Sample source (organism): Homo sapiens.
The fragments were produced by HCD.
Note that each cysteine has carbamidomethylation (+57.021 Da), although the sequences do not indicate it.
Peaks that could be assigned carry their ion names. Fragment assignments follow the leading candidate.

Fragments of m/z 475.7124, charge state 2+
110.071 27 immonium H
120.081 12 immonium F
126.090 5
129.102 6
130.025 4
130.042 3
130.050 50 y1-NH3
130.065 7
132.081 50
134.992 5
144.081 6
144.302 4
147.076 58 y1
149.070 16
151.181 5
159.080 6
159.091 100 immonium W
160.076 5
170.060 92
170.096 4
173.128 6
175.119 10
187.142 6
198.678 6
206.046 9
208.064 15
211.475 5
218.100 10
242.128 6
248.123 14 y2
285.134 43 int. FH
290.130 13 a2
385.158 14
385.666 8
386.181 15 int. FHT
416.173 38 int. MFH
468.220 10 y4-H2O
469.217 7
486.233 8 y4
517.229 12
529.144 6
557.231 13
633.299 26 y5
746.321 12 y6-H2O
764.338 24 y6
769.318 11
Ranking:
1. WMFHTTQ: very strong, 99%
Molecular formula: C44H59N11O11S
Calculated monoisotopic mass: 949.4116 Da
Error: -1.4 ppm
Cleavages seen: 5 of 6
Source protein: Modulator of apoptosis 1 (MOAP1, Q96BY2)
Protein's organism: Homo sapiens
Neutral mass: 949.410 Da
Stretches of unproven order: H4-T5